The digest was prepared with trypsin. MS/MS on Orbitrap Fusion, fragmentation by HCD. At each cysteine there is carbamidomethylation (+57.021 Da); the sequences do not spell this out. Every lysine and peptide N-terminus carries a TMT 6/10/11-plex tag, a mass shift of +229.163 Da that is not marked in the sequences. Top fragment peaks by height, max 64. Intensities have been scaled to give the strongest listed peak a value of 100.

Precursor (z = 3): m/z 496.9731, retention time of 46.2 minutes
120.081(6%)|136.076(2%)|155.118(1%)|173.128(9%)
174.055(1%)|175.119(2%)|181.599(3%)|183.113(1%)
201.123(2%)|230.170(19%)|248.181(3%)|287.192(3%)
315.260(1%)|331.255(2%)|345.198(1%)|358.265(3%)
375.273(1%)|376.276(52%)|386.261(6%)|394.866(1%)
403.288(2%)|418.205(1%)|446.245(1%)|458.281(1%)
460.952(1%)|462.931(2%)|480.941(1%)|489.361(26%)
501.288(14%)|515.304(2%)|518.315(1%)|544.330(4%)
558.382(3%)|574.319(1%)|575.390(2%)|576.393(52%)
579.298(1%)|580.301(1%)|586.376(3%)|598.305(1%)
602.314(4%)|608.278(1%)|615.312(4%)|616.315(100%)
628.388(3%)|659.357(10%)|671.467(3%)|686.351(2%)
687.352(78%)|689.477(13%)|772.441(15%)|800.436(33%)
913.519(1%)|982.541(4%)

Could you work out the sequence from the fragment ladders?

The 3+ precursor at m/z 496.9731 corresponds to a neutral mass of 1487.897 Da.

From the C-terminus, the y series, with water plus one proton (19.018) as its origin:
y1 376.276: +357.258 = K(+229.16)
y2 489.361: +113.085 = L/I
y3 576.393: +87.032 = S
y4 689.477: +113.084 = L/I
End of the y ladder to MH+: 799.43 = a stretch of undetermined residues

From a start of one proton (1.007), the b ions read from the N-terminal end:
b1 287.192: +286.185 = G with the terminal +229.16
b2 386.261: +99.069 = V
b3 501.288: +115.027 = D
b4 616.315: +115.027 = D
b5 687.352: +71.037 = A
b6 800.436: +113.084 = L/I
b7 913.519: +113.083 = L/I
From the last b ion to the whole peptide (MH+, less water): 557.38 = a stretch of undetermined residues

Result: GVDDALLSLK, 1487.896 Da (calculated). These steps cannot tell L from I.

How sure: 99%
What each peak is:
ion	m/z
y1	376.276
y2	489.361
y3	576.393
y4	689.477
b1	287.192
b2	386.261
b3	501.288
b4	616.315
b5	687.352
b6	800.436
b7	913.519
y3-H2O	558.382
y4-H2O	671.467
b4-H2O	598.305
b8-H2O	982.541
a2	358.265
a5	659.357
a6	772.441
LS-CO internal	173.128
LS-H2O internal	183.113
LS internal	201.123
tag ion	230.170